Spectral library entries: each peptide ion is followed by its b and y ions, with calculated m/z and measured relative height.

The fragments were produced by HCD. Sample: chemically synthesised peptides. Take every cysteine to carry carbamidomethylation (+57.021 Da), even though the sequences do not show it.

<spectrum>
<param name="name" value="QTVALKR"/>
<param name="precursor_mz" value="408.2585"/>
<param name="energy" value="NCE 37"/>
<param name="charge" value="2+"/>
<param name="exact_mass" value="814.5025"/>
<mzs>175.1190 230.1135 244.1712 293.7054 303.2139 416.2980 487.3351 586.4035 687.4512</mzs>
<intensities>75 4 12 6 27 40 100 62 17</intensities>
<annotation>"y1" "b2" "y4^2+" "y5^2+" "y2" "y3" "y4" "y5" "y6"</annotation>
</spectrum>

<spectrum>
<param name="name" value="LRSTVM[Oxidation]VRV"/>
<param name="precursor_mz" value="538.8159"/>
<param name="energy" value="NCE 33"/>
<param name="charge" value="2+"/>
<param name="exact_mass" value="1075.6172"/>
<mzs>118.0863 270.1924 274.1874 352.6916 373.2558 480.2764 482.2738 557.3406 619.3596 704.3760 720.4073 803.4444 807.4393</mzs>
<intensities>30 45 14 18 17 86 24 55 13 59 17 22 100</intensities>
<annotation>"y1" "b2" "y2" "b6^2+" "y3" "b8^2+" "y8^2+" "b5" "y5" "b6" "y6" "b7" "y7"</annotation>
</spectrum>

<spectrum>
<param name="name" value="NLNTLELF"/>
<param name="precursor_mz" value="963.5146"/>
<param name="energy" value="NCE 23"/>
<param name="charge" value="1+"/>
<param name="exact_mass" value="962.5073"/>
<mzs>166.0863 228.1343 279.1703 342.1772 408.2129 443.2249 556.3090 622.3447 685.3515 736.3876 798.4356 849.4716</mzs>
<intensities>1 10 2 6 2 35 42 9 100 12 83 2</intensities>
<annotation>"y1" "b2" "y2" "b3" "y3" "b4" "b5" "y5" "b6" "y6" "b7" "y7"</annotation>
</spectrum>

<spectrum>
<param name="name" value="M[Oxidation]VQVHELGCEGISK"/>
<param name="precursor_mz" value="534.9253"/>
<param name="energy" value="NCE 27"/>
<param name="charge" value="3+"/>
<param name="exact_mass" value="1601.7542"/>
<mzs>147.1128 234.1448 247.1111 306.1521 347.1654 370.6734 375.1697 375.6762 404.2504 427.2155 432.2182 474.2381 496.7395 533.2930 565.2690 611.2970 614.8032 628.7736 678.8325 693.3236 728.3666 740.3396 750.3451 853.4236 863.4291 992.4717 1070.4757 1129.5306 1256.5398</mzs>
<intensities>15 40 21 13 9 28 10 9 34 4 7 7 3 29 50 8 39 3 78 24 54 11 100 3 51 37 2 10 2</intensities>
<annotation>"y1" "y2" "b2" "b5^2+" "y6^2+" "b6^2+" "b3" "y7^2+" "y4" "b7^2+" "y8^2+" "b4" "y9^2+" "y5" "y10^2+" "b5" "y11^2+" "b11^2+" "y12^2+" "y6" "y13^2+" "b6" "y7" "b7" "y8" "y9" "b9" "y10" "b11"</annotation>
</spectrum>

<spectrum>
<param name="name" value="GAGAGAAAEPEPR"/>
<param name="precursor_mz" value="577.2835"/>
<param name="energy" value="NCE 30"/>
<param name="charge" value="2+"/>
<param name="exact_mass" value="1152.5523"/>
<mzs>129.0659 175.1190 186.0873 257.1244 272.1717 314.1459 349.6770 385.1830 401.2143 456.2201 484.7434 498.2671 527.2573 627.3097 656.2998 698.3468 769.3839 840.4210 882.3952 897.4424 968.4796 1025.5011</mzs>
<intensities>18 9 50 35 45 17 2 23 3 13 3 90 8 39 4 85 100 34 6 94 6 9</intensities>
<annotation>"b2" "y1" "b3" "b4" "y2" "b5" "y6^2+" "b6" "y3" "b7" "y10^2+" "y4" "b8" "y5" "b9" "y6" "y7" "y8" "b11" "y9" "y10" "y11"</annotation>
</spectrum>

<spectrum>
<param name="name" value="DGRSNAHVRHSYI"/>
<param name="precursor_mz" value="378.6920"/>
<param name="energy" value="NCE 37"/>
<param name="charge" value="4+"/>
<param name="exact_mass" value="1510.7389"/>
<mzs>132.1019 173.0557 265.6195 295.1652 329.1568 369.6675 377.5236 406.5343 416.1888 419.2017 497.2523 530.2318 565.7817 601.2689 609.2977 738.3278 774.4257 837.3962</mzs>
<intensities>74 4 6 14 15 36 30 12 8 12 100 53 21 61 8 20 7 11</intensities>
<annotation>"y1" "b2" "b5^2+" "y2" "b3" "b7^2+" "b10^3+" "b11^3+" "b4" "b8^2+" "b9^2+" "b5" "b10^2+" "b6" "b11^2+" "b7" "y6" "b8"</annotation>
</spectrum>

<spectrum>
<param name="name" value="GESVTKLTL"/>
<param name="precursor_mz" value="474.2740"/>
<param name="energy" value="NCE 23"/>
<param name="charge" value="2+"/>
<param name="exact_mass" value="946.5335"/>
<mzs>132.1019 187.0713 233.1496 274.1034 337.7260 346.2336 358.2029 373.1718 381.2420 408.7267 445.7633 474.2195 474.3286 575.3763 602.3144 674.4447 715.3985 761.4767 816.4462</mzs>
<intensities>30 79 22 22 1 3 1 6 17 8 1 2 11 78 3 25 20 100 29</intensities>
<annotation>"y1" "b2" "y2" "b3" "y6^2+" "y3" "b7^2+" "b4" "y7^2+" "b8^2+" "y8^2+" "b5" "y4" "y5" "b6" "y6" "b7" "y7" "b8"</annotation>
</spectrum>

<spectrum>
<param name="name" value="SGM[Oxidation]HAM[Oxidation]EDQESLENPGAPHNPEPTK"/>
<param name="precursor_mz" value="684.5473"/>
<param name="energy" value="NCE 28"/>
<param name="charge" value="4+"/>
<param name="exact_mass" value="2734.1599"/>
<mzs>145.0608 147.1128 345.2133 382.1964 429.1551 446.1522 460.2352 495.7538 500.1922 510.1815 524.2645 571.3086 572.7909 574.7028 618.2188 629.8124 647.2276 694.3337 750.8757 776.2702 794.3917 858.9130 891.2971 919.4632 980.4557 1019.3557 1047.5217 1144.5746 1148.3983</mzs>
<intensities>3 11 25 8 4 29 20 5 6 30 9 13 100 29 19 42 14 44 27 8 56 18 20 46 7 9 6 20 6</intensities>
<annotation>"b2" "y1" "y3" "y11^3+" "b4" "b8^2+" "y8^2+" "y9^2+" "b5" "b9^2+" "y10^2+" "y5" "y11^2+" "b10^2+" "b11^2+" "y12^2+" "b6" "y13^2+" "y14^2+" "b7" "y15^2+" "y16^2+" "b8" "y8" "y18^2+" "b9" "y10" "y11" "b10"</annotation>
</spectrum>

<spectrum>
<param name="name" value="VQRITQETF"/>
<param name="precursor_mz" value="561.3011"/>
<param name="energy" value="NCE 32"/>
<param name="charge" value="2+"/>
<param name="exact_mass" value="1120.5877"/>
<mzs>166.0863 228.1343 267.1339 299.6872 363.7165 384.2354 396.1765 428.2378 447.7376 478.7616 497.3195 511.7669 524.2351 598.3671 625.2828 726.4257 855.4683 894.4680 956.5160 1022.5266</mzs>
<intensities>66 9 55 2 10 19 2 20 3 12 16 1 1 30 1 52 100 14 31 5</intensities>
<annotation>"y1" "b2" "y2" "b5^2+" "b6^2+" "b3" "y3" "b7^2+" "y7^2+" "b8^2+" "b4" "y8^2+" "y4" "b5" "y5" "b6" "b7" "y7" "b8" "y8"</annotation>
</spectrum>